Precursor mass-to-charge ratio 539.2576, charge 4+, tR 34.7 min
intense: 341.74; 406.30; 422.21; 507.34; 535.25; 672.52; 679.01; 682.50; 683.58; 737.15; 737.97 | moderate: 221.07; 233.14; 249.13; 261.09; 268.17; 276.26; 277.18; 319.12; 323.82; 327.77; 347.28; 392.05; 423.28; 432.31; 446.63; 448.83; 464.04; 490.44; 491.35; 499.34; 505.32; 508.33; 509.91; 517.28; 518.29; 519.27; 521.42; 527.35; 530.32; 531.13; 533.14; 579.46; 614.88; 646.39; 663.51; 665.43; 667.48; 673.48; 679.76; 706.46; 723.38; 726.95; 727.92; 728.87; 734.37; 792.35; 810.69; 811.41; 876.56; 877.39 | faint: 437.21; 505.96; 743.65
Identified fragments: 737.15 (y14(2+)) | 672.52 (y13(2+)) | 341.74 (b6(2+)) | 422.21 (b4) | 679.01 (b12(2+)) | 507.34 (a5) | 682.50 (b6) | 406.30 (b7(2+)) | 727.92 (y14-18(2+)) | 811.41 (b7) | 517.28 (b5-18) | 614.88 (y12(2+)) | 276.26 (b3-18) | 319.12 (y3) | 499.34 (y10(2+)) | 423.28 (b4 isotope) | 579.46 (b10(2+)) | 432.31 (y4)
Leading candidate: HGVQLFEDC(+57.02)AQAHAASIN(+0.98)GK 95%
Chemical formula: C91H140N28O31S
Precursor error: +2.5 ppm

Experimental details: The sample originates from Cutibacterium granulosum DSM 20700. Digestion: trypsin. Tandem mass spectra were obtained on Orbitrap Fusion Lumos by means of CID fragmentation. Fragments were measured at unit resolution, so match them within 0.5 m/z.